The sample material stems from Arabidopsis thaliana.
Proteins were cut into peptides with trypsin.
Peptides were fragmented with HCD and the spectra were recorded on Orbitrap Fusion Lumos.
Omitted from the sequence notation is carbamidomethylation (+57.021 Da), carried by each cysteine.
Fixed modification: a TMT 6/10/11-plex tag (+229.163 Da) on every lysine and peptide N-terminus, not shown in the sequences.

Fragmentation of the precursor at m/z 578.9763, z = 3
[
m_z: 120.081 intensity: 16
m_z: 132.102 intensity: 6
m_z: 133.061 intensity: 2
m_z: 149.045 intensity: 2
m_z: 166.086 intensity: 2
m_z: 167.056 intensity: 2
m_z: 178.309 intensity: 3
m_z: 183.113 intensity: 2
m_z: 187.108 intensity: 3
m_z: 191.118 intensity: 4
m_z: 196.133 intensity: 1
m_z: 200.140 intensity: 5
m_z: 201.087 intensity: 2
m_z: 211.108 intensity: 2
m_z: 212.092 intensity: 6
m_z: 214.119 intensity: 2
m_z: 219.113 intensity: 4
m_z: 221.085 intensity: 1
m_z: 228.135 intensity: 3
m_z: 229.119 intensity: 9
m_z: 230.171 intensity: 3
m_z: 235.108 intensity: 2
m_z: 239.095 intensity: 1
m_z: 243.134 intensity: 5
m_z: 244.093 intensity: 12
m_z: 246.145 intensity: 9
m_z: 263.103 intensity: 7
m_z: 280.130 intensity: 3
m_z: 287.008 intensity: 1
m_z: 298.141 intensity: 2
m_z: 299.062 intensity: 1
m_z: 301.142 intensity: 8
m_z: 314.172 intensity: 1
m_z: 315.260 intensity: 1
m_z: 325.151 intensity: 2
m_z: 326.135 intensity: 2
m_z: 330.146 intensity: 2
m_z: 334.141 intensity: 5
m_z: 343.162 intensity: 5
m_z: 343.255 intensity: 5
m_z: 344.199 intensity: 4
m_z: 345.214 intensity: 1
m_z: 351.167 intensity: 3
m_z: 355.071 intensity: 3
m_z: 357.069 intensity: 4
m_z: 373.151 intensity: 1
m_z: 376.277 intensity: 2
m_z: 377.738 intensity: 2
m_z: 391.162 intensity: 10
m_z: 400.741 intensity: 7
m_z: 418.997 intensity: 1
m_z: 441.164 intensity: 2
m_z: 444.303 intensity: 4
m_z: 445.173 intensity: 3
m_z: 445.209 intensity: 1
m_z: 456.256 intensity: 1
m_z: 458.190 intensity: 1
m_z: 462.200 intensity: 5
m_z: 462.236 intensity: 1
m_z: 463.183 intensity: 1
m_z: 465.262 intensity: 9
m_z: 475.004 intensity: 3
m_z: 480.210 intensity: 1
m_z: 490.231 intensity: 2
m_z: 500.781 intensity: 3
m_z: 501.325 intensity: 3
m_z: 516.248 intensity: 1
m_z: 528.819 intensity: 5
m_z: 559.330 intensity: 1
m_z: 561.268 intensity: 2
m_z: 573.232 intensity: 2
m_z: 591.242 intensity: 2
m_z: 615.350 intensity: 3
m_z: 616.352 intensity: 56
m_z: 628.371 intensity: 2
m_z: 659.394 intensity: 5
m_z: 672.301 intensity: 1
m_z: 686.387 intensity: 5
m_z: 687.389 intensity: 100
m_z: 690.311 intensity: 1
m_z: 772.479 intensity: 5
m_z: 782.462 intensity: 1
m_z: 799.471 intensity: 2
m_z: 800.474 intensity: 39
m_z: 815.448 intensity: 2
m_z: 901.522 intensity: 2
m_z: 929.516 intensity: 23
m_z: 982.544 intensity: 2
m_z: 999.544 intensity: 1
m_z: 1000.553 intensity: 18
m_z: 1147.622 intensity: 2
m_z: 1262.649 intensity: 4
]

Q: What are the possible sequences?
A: LTGDALEAFDQVNI - 0.99

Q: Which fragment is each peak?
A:
imm F 120.081
y1 132.102
internal AF-CO 191.118
internal EA 201.087
internal VN 214.119
internal AF 219.113
y2-H2O 228.135
y2-NH3 229.119
tag ion 230.171
internal FD-CO 235.108
internal LE 243.134
internal DQ 244.093
y2 246.145
internal FD 263.103
internal ALE 314.172
a1 315.260
internal AFD 334.141
internal DQV 343.162
b1 343.255
y3 345.214
internal FDQ 391.162
b2 444.303
internal AFDQ 462.200
internal EAFD 463.183
internal FDQV 490.231
b3 501.325
b4 616.352
a5 659.394
b5 687.389
a6 772.479
b6-H2O 782.462
b6 800.474
a7 901.522
b7 929.516
b8-H2O 982.544
b8 1000.553
b9 1147.622
b10 1262.649